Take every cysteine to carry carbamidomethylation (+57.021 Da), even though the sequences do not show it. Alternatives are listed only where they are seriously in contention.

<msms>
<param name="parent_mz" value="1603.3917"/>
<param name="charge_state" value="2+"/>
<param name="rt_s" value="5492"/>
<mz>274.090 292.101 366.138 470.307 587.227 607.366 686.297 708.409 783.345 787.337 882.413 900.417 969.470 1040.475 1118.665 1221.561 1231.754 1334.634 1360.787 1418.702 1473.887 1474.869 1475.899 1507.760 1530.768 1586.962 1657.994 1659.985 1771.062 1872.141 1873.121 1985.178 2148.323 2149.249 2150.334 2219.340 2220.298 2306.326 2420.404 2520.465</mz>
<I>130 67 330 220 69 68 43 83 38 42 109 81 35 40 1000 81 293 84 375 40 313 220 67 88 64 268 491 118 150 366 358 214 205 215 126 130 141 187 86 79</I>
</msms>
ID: GGVEDEVTLSAYITIALLEIPLTVTHPVVR
ID confidence: 0.99
Intensity explained: 69%
Protein: Alpha-2-macroglobulin (A2M, P01023)
Position in protein: 1093-1122
Stretches of unproven order: G1-E6, A11-Y12, P21-V24, P27-R30
Marked peaks:
  470.307 y4
  587.227 b6
  607.366 y5
  686.297 b7
  708.409 y6
  787.337 b8
  882.413 b9-H2O
  900.417 b9
  969.470 b10-H2O
  1040.475 b11-H2O
  1118.665 y10
  1221.561 b12
  1231.754 y11
  1334.634 b13
  1360.787 y12
  1473.887 y13
  1530.768 b15-H2O
  1586.962 y14
  1657.994 y15
  1771.062 y16
  1872.141 y17
  1985.178 y18
  2219.340 y20
  2306.326 y21
  2520.465 y23

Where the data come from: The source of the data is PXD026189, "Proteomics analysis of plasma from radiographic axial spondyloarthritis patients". Sample from Homo sapiens. Plasma proteomics of biologic-naive axial spondyloarthritis patients before and during treatment with the TNF inhibitor adalimumab, sampled at baseline, day 3-5, week 2 and week 14. Patients were classified as responders or non-responders by ASAS20 at week 14 to find markers of treatment effect and response. Sample details: material: depleted plasma; time: baseline; treatment: none (pre-treatment); clinical group: axial spondyloarthritis, non-responder. Cleaved with trypsin. Measurements were performed with Q Exactive HF as the instrument.